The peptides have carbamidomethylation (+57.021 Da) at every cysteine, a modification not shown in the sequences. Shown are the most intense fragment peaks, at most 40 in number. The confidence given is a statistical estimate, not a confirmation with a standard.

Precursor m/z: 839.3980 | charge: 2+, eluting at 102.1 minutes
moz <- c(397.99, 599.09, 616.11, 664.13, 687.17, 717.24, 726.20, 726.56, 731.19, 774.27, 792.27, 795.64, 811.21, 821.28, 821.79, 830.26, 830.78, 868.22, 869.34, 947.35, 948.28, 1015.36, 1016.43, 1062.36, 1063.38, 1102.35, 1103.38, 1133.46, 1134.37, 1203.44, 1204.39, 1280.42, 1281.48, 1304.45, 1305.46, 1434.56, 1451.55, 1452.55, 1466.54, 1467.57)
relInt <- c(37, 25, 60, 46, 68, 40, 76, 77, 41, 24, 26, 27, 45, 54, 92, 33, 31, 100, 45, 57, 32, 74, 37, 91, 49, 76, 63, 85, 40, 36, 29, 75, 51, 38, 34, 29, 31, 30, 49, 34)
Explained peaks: 687.17 (y6); 947.35 (y8); 1062.36 (y9); 1133.46 (y10); 1280.42 (y11); 1466.54 (y12); 397.99 (b3); 731.19 (b6); 1434.56 (b12); 599.09 (b5-NH3 or y5-NH3); 616.11 (y5 or b5); 830.26 (p-H2O(2+)); 948.28 (y8 iso1); 1063.38 (y9 iso1); 1134.37 (y10 iso1); 1281.48 (y11 iso1); 1467.57 (y12 iso1)
What it could be: {"PNWFADLFANEEPK": "99%"}
Theoretical neutral mass: 1676.7835 Da; Mass error: -1.2 ppm; Bonds covered: 7 of 13; Observed mass: 1676.781 Da

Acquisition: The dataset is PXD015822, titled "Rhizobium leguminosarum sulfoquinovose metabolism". Sampled organism(s): Rhizobium cf. leguminosarum. Recorded for this sample: material: whole cell lysate; treatment: sulfoquinovose. Protein cleavage by trypsin. The instrument in this experiment was LTQ Orbitrap Elite; ions were fragmented by CID. Fragment tolerance: 0.5 m/z.